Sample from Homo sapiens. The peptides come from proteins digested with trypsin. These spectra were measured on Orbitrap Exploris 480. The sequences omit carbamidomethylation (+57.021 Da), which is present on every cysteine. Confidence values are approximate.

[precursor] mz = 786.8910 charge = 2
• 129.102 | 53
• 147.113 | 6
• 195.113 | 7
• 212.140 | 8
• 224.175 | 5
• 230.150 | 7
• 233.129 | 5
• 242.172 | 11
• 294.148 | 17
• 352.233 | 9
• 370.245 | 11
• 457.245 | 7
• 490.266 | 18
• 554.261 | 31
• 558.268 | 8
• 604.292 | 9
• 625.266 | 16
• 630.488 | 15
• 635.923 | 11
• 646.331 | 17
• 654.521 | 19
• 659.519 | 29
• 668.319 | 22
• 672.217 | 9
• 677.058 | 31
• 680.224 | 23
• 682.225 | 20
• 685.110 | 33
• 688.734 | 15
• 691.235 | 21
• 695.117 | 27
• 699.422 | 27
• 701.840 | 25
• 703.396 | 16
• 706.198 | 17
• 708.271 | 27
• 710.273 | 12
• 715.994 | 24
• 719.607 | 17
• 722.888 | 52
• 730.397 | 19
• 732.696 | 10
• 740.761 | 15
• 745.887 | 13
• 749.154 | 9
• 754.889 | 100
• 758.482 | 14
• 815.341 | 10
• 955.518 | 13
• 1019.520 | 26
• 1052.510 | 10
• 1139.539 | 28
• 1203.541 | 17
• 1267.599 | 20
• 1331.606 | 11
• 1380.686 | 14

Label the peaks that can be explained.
{"129.102": "y1-H2O", "147.113": "y1", "224.175": "b2-H2O", "230.150": "y2-CH4SO", "294.148": "y2", "352.233": "b3-H2O", "370.245": "b3", "490.266": "y4-CH4SO", "554.261": "y4", "754.889": "parent-CH4SO²⁺", "815.341": "y6", "955.518": "b9-CH4SO", "1019.520": "b9", "1052.510": "y9-CH4SO", "1139.539": "y10-CH4SO", "1203.541": "y10", "1267.599": "y11-CH4SO", "1331.606": "y11", "1380.686": "y12-CH4SO"}

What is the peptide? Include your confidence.
KLQSTTVM(ox)NPYM(ox)K, very strong, 99%

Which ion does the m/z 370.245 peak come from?
Ion: b3. m/z: 370.245. Corresponds to the first 3 residues (KLQ), charge 1+.

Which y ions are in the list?
y1, y2, y4, y6, y10 and y11.

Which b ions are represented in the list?
b3 and b9.

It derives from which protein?
Apolipoprotein B-100 (APOB, P04114), residues 4541 to 4553.